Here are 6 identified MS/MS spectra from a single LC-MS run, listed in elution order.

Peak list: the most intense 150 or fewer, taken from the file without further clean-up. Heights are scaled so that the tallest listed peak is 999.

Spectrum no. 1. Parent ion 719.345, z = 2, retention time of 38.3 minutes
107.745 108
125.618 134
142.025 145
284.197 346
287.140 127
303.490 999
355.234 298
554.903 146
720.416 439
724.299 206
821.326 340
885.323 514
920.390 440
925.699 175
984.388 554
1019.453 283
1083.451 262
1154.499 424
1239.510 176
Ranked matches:
- LAVAVVC[+58.0055]SSNM[+15.9949]NR (prob. 90%)
Protein: RNA polymerase II subunit A C-terminal domain phosphatase SSU72 (Ssu72, Q9VWE4)
Neutral mass: 1436.675 Da
Matched peaks:
724.299  y6
885.323  y7
984.388  y8
1083.451  y9
1154.499  y10
284.197  b3
355.234  b4
821.326  y7-CH4SO
920.390  y8-CH4SO
1019.453  y9-CH4SO

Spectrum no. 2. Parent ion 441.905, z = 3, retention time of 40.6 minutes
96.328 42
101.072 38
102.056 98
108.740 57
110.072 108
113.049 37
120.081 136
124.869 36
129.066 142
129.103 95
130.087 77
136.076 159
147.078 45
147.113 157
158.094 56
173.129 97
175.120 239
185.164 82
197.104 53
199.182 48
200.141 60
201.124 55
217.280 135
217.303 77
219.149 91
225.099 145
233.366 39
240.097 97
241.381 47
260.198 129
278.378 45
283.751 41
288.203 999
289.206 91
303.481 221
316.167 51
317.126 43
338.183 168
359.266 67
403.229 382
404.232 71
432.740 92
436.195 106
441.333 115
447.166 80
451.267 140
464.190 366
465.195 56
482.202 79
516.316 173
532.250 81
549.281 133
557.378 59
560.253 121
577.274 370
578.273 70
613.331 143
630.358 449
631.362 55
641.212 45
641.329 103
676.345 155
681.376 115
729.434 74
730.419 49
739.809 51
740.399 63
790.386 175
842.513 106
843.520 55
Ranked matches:
- EQSHLVNLDLR (prob. 99%)
Formula: C56H94N18O19
Neutral mass: 1322.693 Da
Residues the ladder does not order: E1-H4
Matched peaks:
175.120  y1
288.203  y2
403.229  y3
516.316  y4
630.358  y5
729.434  y6
842.513  y7
482.202  b4
158.094  y1-NH3
613.331  y5-NH3
240.097  b2-H2O
464.190  b4-H2O
577.274  b5-H2O
676.345  b6-H2O
790.386  b7-H2O
102.056  a1
197.104  internal SH-CO
225.099  internal SH
338.183  internal SHL
101.072  Q immonium
110.072  H immonium
289.206  y2 13C
404.232  y3 13C
465.195  b4-H2O 13C
578.273  b5-H2O 13C
631.362  y5 13C
843.520  y7 13C

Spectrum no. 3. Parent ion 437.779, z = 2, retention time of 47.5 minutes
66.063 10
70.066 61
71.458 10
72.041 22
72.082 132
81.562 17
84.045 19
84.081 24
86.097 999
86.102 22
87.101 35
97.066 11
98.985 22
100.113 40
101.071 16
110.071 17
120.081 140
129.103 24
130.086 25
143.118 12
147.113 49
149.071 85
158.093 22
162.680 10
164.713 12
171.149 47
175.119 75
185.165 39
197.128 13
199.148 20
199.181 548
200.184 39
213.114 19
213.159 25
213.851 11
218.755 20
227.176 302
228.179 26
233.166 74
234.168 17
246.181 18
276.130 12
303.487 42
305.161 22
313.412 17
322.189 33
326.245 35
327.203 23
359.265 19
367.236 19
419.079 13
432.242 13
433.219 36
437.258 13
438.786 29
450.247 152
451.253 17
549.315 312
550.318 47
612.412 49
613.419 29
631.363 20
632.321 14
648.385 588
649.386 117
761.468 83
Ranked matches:
- LLVVQFR (prob. 99%)
Formula: C42H71N11O9
Protein: Proteasome assembly chaperone 2 (Dmel\CG12321, Q9VEC2)
Neutral mass: 873.543 Da
Residues the ladder does not order: none
Matched peaks:
175.119  y1
322.189  y2
450.247  y3
549.315  y4
648.385  y5
761.468  y6
227.176  b2
326.245  b3
158.093  y1-NH3
305.161  y2-NH3
433.219  y3-NH3
631.363  y5-NH3
199.181  a2
185.165  internal LV-CO
213.159  internal LV
327.203  internal VVQ
72.082  V immonium
84.045  Q-NH3 immonium
86.097  L/I immonium
101.071  Q immonium
120.081  F immonium
87.101  L/I immonium 13C
200.184  a2 13C
228.179  b2 13C
451.253  y3 13C
550.318  y4 13C
649.386  y5 13C

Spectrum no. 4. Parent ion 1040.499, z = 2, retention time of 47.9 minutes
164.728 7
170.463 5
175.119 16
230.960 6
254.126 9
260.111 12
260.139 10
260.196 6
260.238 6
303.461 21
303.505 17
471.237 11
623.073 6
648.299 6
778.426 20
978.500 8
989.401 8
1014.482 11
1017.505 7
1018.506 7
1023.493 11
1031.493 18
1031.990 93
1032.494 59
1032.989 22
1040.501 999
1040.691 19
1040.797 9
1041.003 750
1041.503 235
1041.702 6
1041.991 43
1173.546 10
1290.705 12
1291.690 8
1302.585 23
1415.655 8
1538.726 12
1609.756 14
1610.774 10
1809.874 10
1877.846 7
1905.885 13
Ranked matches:
- NRAEASC[+58.0055]AQLAELNNYVR (prob. 90%)
Protein: E1 ubiquitin-activating enzyme (Uba1, Q8T0L3)
Neutral mass: 2078.983 Da
Matched peaks:
175.119  y1
778.426  y6
978.500  y8
1290.705  y11
1538.726  y13
1609.756  y14
1809.874  y16
471.237  b4
989.401  b9
1173.546  b11
1302.585  b12
1415.655  b13
1905.885  b17
648.299  y5-NH3
254.126  b2-NH3
1031.493  precursor-H2O^2+
1031.990  precursor-NH3^2+
1040.501  precursor^2+
1032.494  precursor-NH3^2+ 13C
1032.989  precursor-NH3^2+ 13C2
1041.003  precursor^2+ 13C
1041.503  precursor^2+ 13C2

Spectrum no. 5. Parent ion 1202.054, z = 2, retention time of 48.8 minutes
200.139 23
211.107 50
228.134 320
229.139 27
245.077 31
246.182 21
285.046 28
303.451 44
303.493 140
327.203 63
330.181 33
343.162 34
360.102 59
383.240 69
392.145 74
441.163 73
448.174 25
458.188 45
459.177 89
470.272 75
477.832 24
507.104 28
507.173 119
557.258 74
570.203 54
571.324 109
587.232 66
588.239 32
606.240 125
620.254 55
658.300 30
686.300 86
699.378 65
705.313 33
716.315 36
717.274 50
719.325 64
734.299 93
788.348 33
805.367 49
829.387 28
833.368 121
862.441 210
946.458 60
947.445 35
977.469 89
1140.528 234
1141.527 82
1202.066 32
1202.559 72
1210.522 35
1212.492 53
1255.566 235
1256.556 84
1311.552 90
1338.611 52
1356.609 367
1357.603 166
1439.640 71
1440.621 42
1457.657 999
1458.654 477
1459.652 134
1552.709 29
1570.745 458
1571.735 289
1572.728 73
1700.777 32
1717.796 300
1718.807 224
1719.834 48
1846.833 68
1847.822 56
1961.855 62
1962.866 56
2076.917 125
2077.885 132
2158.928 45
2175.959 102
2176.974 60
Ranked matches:
- VQVDDEFITTDYDYQTSHVK (prob. 99%)
Formula: C106H155N25O39
Protein: Inositol-3-phosphate synthase (Inos, O97477)
Neutral mass: 2402.093 Da
Residues the ladder does not order: V1-Q2, V19-K20
Matched peaks:
246.182  y2
383.240  y3
470.272  y4
571.324  y5
699.378  y6
862.441  y7
977.469  y8
1140.528  y9
1255.566  y10
1356.609  y11
1457.657  y12
1570.745  y13
1717.796  y14
2076.917  y17
2175.959  y18
228.134  b2
327.203  b3
557.258  b5
686.300  b6
833.368  b7
946.458  b8
1439.640  y12-H2O
1440.621  y12-NH3
1700.777  y14-NH3
2158.928  y18-NH3
211.107  b2-NH3
200.139  a2
658.300  a6
245.077  internal DE
343.162  internal QVD
360.102  internal DDE
392.145  internal DEF
458.188  internal QVDD
507.173  internal DDEF
229.139  b2 13C
1141.527  y9 13C
1357.603  y11 13C
1458.654  y12 13C
1459.652  y12 13C2
1571.735  y13 13C
1572.728  y13 13C2
1718.807  y14 13C
2176.974  y18 13C

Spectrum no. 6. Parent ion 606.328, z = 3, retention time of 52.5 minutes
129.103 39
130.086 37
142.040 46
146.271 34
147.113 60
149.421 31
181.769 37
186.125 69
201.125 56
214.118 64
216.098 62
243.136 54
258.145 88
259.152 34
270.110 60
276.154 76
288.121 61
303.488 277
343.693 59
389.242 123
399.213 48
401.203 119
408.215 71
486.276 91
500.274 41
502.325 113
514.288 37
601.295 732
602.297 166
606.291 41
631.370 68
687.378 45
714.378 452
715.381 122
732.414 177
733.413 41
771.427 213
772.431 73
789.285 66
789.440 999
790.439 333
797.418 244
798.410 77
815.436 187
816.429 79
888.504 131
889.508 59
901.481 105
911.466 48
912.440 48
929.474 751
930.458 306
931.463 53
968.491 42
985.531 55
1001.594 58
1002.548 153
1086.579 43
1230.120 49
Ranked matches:
- SRIEDITNVGTELIEK (prob. 99%)
Formula: C77H133N21O29
Protein: Spectrin alpha chain (alpha-Spec, P13395)
Neutral mass: 1815.962 Da
Residues the ladder does not order: S1-E4
Matched peaks:
147.113  y1
276.154  y2
389.242  y3
502.325  y4
631.370  y5
732.414  y6
789.440  y7
888.504  y8
1002.548  y9
486.276  b4
601.295  b5
714.378  b6
815.436  b7
408.215  b7^2+
929.474  b8
771.427  b14^2+
129.103  y1-H2O
130.086  y1-NH3
258.145  y2-H2O
985.531  y9-NH3
1086.579  y10-NH3
797.418  b7-H2O
798.410  b7-NH3
399.213  b7-H2O^2+
911.466  b8-H2O
912.440  b8-NH3
901.481  a8
186.125  internal NV-CO
214.118  internal NV
216.098  internal TN
243.136  internal IE
270.110  internal GTE-H2O
288.121  internal GTE
401.203  internal GTEL
259.152  y2-H2O 13C
602.297  b5 13C
715.381  b6 13C
733.413  y6 13C
790.439  y7 13C
889.508  y8 13C

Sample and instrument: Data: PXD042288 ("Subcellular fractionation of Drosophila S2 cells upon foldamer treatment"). Species: Drosophila melanogaster. Sample conditions: material: cultured cells; medium: Schneider's Drosophila medium; time: 48 h. The peptides result from digestion with trypsin. Setup: Q Exactive HF, HCD.